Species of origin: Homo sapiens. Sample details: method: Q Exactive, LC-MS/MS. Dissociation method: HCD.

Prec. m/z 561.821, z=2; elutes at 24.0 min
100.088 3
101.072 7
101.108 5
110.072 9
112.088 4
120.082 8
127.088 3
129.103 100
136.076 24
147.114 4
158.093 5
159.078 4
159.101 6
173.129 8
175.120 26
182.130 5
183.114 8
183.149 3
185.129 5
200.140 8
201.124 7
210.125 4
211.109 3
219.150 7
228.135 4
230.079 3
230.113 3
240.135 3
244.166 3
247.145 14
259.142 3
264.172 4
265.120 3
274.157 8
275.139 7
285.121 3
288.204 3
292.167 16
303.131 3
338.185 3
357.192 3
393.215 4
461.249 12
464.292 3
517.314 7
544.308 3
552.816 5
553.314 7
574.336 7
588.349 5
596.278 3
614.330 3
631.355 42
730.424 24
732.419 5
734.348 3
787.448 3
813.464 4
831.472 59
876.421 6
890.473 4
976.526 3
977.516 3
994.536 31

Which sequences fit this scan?
- KYTVGLGQTR | very strong, 99%

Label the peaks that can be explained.
175.120: y1, 461.249: y4, 574.336: y5, 631.355: y6, 730.424: y7, 831.472: y8, 994.536: y9, 292.167: b2, 393.215: b3, 158.093: y1-NH3, 259.142: y2-NH3, 614.330: y6-NH3, 813.464: y8-H2O, 976.526: y9-H2O, 977.516: y9-NH3, 274.157: b2-H2O, 275.139: b2-NH3, 101.108: a1, 264.172: a2, 552.816: precursor-H2O++, 173.129: TV-CO internal, 183.114: TV-H2O internal, 201.124: TV internal, 228.135: GLG internal, 230.113: QT internal, 265.120: YT internal, 101.072: Imm-Q, 112.088: Imm-R-NH3, 136.076: Imm-Y, 553.314: precursor-H2O++ isotope